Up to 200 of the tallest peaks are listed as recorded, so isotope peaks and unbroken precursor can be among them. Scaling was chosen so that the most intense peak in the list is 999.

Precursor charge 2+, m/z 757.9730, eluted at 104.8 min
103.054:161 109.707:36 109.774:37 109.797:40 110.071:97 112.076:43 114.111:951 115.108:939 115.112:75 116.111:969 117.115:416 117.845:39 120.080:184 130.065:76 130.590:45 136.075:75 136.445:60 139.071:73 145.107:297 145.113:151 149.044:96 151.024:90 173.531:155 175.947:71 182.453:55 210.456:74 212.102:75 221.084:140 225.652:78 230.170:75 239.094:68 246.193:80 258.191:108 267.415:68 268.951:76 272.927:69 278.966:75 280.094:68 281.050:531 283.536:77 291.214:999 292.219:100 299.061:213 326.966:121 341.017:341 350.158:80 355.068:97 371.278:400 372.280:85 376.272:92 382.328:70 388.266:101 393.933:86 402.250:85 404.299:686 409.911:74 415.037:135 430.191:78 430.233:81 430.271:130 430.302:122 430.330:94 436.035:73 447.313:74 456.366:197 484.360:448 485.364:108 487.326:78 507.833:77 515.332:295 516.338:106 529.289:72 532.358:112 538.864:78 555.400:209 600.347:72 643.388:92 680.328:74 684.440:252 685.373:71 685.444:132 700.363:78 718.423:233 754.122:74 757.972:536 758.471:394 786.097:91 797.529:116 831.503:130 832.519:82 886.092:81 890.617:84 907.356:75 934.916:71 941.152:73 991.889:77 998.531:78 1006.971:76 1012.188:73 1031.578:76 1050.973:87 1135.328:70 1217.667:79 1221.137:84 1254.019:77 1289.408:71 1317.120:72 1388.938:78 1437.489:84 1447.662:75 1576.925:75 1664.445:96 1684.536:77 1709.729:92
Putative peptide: [iTRAQ4plex]-ILLAELE[Carbamidomethyl]QLK[iTRAQ4plex] (0.90)
PTMs: an iTRAQ 4-plex tag on the N-terminus, carbamidomethylation on E7 and an iTRAQ 4-plex tag on K10; Chemical formula: C64[13C]6H123N15[15N]2O19; Calculated monoisotopic mass: 1513.9323 Da; Mass error: -0.6 ppm; Share of listed intensity explained: 52%; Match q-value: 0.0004; Source protein: Vimentin (VIM, P08670); Residues: 130-139; Taxon: Homo sapiens; Precursor neutral mass: 1513.931 Da; Order not fixed by the main ion series: none
Interpreted peaks: 114.111 reporter ion | 115.108 reporter ion | 115.112 reporter ion | 116.111 reporter ion | 117.115 reporter ion | 258.191 b1 | 291.214 y1 | 292.219 y1 iso1 | 371.278 b2 | 372.280 b2 iso1 | 404.299 y2 | 456.366 a3 | 484.360 b3 | 485.364 b3 iso1 | 515.332 y3-17 | 516.338 y3-17 iso1 | 532.358 y3 | 555.400 b4 | 684.440 b5 | 685.444 b5 iso1 | 718.423 y4 | 757.972 prec^2+ | 758.471 prec^2+ iso1 | 797.529 b6 | 831.503 y5 | 1031.578 y7

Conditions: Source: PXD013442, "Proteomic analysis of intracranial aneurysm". The sample was prepared from Homo sapiens. The proteins underwent trypsin digestion. MS2 spectra: HCD, acquired on LTQ Orbitrap.